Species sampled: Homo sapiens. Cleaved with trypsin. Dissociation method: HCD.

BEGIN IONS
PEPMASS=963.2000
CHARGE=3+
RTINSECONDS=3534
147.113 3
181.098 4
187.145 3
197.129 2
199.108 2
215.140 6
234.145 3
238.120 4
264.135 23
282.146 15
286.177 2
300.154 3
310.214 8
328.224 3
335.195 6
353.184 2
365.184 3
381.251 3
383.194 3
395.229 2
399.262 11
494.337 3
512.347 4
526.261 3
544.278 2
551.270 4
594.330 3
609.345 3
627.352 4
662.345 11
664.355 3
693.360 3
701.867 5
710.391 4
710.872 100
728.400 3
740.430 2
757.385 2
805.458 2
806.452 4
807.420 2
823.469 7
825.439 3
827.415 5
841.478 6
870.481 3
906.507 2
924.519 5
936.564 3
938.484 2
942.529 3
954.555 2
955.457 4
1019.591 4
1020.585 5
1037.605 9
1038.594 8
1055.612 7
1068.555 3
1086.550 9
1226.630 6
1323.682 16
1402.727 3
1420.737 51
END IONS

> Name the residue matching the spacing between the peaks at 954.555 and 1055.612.
Gap 101.057: threonine (T), residue mass 101.048.

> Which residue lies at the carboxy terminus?
Lysine, symbol K.

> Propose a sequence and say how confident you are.
ITIAINNTLTPTTLPPGTIQYLTDTSK
Probability: 99%

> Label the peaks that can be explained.
ion	m/z
y13^2+	710.872
y13	1420.737
y12	1323.682
internal-TPT-18	282.146
b4	399.262
y12^2+	662.345
b10-18	1037.605
b10-17	1038.594
b3-18	310.214
b10	1055.612
b8-18	823.469
y3	335.195
y11	1226.630
b2	215.140
b8	841.478
y7	827.415
y13-18^2+	701.867
internal-TP-18	181.098
y5	551.270
b5	512.347
a2	187.145
b4-18	381.251
b9-18	936.564
internal-PPGTIQ	594.330
y9	1068.555
y13-18	1402.727
y2	234.145
internal-TPT	300.154
y6	664.355
b5-18	494.337
b3	328.224
y1	147.113
internal-TIA	286.177
b9	954.555
b7	740.430
b2-18	197.129
internal-TP	199.108
internal-PPGT	353.184

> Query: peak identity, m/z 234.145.
At m/z 234.145: y2, corresponding to the last 2 residues (SK), charge 1+.

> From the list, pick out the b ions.
b2, b3, b4, b5, b7, b8, b9 and b10.

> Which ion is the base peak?
Assignment for m/z 710.872: y13^2+, i.e. the last 13 residues (PPGTIQYLTDTSK), charge 2+.